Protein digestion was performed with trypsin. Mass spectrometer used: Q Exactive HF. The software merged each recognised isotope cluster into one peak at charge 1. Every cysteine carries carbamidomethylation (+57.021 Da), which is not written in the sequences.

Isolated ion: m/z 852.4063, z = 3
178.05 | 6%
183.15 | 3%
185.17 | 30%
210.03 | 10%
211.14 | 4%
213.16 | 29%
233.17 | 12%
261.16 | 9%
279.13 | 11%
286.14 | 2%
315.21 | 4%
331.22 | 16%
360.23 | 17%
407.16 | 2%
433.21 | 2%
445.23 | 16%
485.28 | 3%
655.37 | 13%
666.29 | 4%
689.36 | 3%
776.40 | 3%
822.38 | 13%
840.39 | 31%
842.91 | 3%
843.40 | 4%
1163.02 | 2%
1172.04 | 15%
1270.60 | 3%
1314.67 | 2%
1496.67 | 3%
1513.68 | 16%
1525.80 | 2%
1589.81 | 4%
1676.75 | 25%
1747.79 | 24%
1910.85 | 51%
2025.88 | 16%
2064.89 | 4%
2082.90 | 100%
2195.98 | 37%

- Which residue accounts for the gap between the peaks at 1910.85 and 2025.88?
  The peaks are 115.03 apart, matching aspartate (D) with residue mass 115.03.

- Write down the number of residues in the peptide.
  23 amino acid residues.

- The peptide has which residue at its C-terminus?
  Arginine (R)

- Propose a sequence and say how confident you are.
  VIFLGDYAYGGETTIDGYSSDRR
Est. probability: 99%

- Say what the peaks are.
  y2 331.22 | y7 840.39 | y11 1270.60 | y14 1513.68 | y15 1676.75 | y16 1747.79 | y17 1910.85 | y18 2025.88 | y19 2082.90 | y20 2195.98 | y21^2 1172.04 | b2 213.16 | b3 360.23 | y7-H2O 822.38 | y14-NH3 1496.67 | y19-H2O 2064.89 | y21-H2O^2 1163.02 | a2 185.17 | IF-CO internal 233.17 | IF internal 261.16 | LGD internal 286.14 | GDYA internal 407.16 | FLGD internal 433.21 | ETTI internal 445.23

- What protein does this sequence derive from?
  5'-3' exoribonuclease 1 (XRN1, P22147, Saccharomyces cerevisiae), residues 929 to 951.